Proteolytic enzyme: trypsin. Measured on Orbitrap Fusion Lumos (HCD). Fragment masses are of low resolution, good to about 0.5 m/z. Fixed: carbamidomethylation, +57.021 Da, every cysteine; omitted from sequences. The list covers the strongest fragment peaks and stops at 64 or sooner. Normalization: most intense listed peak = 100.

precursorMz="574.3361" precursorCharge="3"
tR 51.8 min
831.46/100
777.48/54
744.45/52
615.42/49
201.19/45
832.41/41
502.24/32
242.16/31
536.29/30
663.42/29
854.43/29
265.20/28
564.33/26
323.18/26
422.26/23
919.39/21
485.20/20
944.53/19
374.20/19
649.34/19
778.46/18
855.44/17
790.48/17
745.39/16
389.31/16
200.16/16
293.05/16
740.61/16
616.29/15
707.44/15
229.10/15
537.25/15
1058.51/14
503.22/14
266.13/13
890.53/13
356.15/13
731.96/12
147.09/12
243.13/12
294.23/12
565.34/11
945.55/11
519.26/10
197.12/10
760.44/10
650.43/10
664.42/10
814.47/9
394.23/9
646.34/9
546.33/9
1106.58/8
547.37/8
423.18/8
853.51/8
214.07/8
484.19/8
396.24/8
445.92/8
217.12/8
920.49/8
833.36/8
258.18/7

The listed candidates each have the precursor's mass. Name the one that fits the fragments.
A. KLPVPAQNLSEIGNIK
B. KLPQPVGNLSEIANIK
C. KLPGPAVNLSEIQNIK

C = KLPGPAVNLSEIQNIK.

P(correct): 0.99
Ion assignments:
831.46: y7
777.48: b8
744.45: y6
615.42: y5
832.41: y7 iso1
502.24: y4
242.16: b2
663.42: b7 or y12++
564.33: b6
944.53: y8
374.20: y3
778.46: b8 iso1
745.39: y6 iso1
389.31: b8++
740.61: y14++
616.29: y5 iso1
1058.51: y9
503.22: y4 iso1
890.53: b9
147.09: y1
565.34: b6 iso1
945.55: y8 iso1
814.47: y7-NH3
646.34: b7-NH3
546.33: b6-H2O
1106.58: b11
484.19: y4-H2O
396.24: b4
445.92: b9++